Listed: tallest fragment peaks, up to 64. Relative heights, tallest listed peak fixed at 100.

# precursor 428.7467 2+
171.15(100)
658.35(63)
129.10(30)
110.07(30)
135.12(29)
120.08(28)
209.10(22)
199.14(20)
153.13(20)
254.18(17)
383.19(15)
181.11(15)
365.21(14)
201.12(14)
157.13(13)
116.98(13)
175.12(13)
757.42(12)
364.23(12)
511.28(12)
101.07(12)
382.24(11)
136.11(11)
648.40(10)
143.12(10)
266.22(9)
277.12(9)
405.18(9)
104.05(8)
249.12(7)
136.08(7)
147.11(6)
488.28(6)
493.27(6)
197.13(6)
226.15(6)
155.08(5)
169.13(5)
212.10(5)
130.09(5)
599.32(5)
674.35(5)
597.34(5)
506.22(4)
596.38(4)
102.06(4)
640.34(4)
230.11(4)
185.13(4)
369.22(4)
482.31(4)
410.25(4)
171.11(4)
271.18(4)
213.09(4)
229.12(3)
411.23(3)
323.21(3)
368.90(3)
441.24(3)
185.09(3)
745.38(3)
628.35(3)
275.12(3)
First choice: VVFEQTK(+6.02) (very strong, 99%)
Molecular formula: C33[13C]6H63N9O12
Backbone bonds with an ion: 6 of 6
From protein: Triosephosphate isomerase (Tpi1, P17751)
Protein positions: 143-149
Organism: Mus musculus
Observed mass: 855.479 Da
Order not shown by the fragments: none
Fragment ions: 101.07 (immonium Q), 102.06 (immonium E), 120.08 (immonium F), 135.12 (y1-H2O), 136.11 (y1-NH3), 153.13 (y1), 171.15 (a2), 199.14 (b2), 212.10 (int. QT-H2O), 230.11 (int. QT), 249.12 (int. FE-CO), 254.18 (y2), 277.12 (int. FE), 364.23 (y3-H2O), 365.21 (y3-NH3), 382.24 (y3), 405.18 (int. FEQ), 493.27 (y4-H2O), 506.22 (int. FEQT), 511.28 (y4), 640.34 (y5-H2O), 658.35 (y5), 757.42 (y6)

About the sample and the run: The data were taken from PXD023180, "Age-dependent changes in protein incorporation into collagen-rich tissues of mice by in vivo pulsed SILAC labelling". The origin of the sample is Mus musculus. The protease used was trypsin. Fragmentation by HCD.